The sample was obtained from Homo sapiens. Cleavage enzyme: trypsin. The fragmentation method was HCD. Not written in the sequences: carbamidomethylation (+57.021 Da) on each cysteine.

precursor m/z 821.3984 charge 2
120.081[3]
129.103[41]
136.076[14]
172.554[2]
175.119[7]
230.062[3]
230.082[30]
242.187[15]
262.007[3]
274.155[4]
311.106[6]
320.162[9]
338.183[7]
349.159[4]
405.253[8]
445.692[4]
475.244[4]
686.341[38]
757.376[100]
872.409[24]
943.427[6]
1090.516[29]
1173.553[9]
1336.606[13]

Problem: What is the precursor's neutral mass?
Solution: 1640.782 Da. Working: subtract the proton mass 1.00728 from the m/z, then multiply by 2.

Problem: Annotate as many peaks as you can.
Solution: Imm-F = 120.081, Imm-Y = 136.076, y(1)+ = 175.119, b(2)+ = 242.187, internal YM(ox) = 311.106, y(2)+ = 338.183, b(3)+ = 405.253, y(3)+ = 475.244, y(5)+ = 686.341, y(6)+ = 757.376, y(7)+ = 872.409, y(8)+ = 943.427, y(9)+ = 1090.516, y(10)-CH4SO+ = 1173.553, y(11)-CH4SO+ = 1336.606

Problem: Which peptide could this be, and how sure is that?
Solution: LKYM(ox)FADAPNHYR (confidence 0.98)

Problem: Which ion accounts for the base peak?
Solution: mz=757.376; ion=y(6)+; description=the last 6 residues (APNHYR), charge 1+